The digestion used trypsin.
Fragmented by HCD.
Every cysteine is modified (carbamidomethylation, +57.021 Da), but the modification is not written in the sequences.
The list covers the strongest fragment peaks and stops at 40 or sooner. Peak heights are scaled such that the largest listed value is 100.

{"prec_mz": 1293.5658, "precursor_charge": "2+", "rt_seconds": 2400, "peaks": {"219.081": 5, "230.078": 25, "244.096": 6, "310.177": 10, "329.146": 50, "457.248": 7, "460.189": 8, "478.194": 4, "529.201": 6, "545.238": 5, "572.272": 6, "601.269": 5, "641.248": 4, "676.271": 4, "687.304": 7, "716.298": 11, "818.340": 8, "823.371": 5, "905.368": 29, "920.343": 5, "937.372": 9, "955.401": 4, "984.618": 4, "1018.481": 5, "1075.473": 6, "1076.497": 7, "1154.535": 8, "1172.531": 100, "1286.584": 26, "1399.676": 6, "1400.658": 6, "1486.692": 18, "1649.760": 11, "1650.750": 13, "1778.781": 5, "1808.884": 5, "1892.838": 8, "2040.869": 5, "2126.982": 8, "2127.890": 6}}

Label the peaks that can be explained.
219.081 -> internal MS, 230.078 -> b2, 310.177 -> y2, 329.146 -> b3, 457.248 -> y3, 460.189 -> b4, 478.194 -> internal SFNE, 529.201 -> b5-H2O, 572.272 -> y4, 601.269 -> internal PGLSMD, 676.271 -> b6-H2O, 687.304 -> y5, 818.340 -> y6, 905.368 -> y7, 920.343 -> b8-NH3, 937.372 -> b8, 1075.473 -> y9, 1154.535 -> y10-H2O, 1172.531 -> y10, 1286.584 -> y11, 1399.676 -> y12, 1486.692 -> y13, 1649.760 -> y14, 1650.750 -> y14 isotope, 1778.781 -> y15, 1892.838 -> y16

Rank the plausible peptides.
1) NDVMSFNEYSLNPGLSMDDFYK - 99%

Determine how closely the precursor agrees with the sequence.
The mass error is +3.1 ppm, as the calculated m/z is 1293.5618.

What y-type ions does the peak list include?
y2, y3, y4, y5, y6, y7, y9, y10, y11, y12, y13, y14, y15 and y16.